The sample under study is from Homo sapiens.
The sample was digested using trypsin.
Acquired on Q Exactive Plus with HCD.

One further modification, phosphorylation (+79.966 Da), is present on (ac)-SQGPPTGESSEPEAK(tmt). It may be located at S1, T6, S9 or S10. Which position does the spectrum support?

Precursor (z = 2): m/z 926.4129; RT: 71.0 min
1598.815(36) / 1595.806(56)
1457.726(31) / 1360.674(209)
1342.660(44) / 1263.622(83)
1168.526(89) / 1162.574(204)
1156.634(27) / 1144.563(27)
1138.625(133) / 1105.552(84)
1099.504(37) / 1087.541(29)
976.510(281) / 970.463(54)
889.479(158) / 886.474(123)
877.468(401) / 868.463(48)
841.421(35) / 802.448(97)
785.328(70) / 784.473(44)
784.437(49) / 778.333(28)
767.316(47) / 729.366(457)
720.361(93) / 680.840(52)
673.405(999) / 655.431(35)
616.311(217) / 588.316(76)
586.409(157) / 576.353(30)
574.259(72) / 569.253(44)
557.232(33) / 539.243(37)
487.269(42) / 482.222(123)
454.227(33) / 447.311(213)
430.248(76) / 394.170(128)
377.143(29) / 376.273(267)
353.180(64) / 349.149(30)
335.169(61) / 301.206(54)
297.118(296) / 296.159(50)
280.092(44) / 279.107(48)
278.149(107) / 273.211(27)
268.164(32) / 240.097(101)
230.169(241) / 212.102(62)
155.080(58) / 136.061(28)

Modification site S1, peptide (ac)-S(ph)QGPPTGESSEPEAK(tmt). Looking at y12^2+ at 729.366, y10 at 1263.622 and y11 at 1360.674, the match is with S1, not with T6. What is seen for y12^2+ at 729.366, y7 at 976.510 and y11 at 1360.674 fits S1 and does not fit S9. Supporting ion data: y12^2+ at 729.366, y7 at 976.510 and y11 at 1360.674. Fit: S1, not S10.

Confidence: 0.99
Assignments: int. GP 155.080, cleaved tag 230.169, b2-H3PO4 240.097, int. PPT-H2O 278.149, int. PPT 296.159, b3-H3PO4 297.118, int. GPPT 353.180, y1 376.273, b4-H3PO4 394.170, y2 447.311, int. PPTGE 482.222, int. PPTGES 569.253, y3 576.353, y4 673.405, y11^2+ 680.840, y12-H2O^2+ 720.361, y12^2+ 729.366, b8-H3PO4 778.333, y5-H2O 784.437, y5 802.448, y6 889.479, y7 976.510, y8-H2O 1087.541, y8 1105.552, y9-H2O 1144.563, y9 1162.574, y10 1263.622, y11-H2O 1342.660, y11 1360.674, y12 1457.726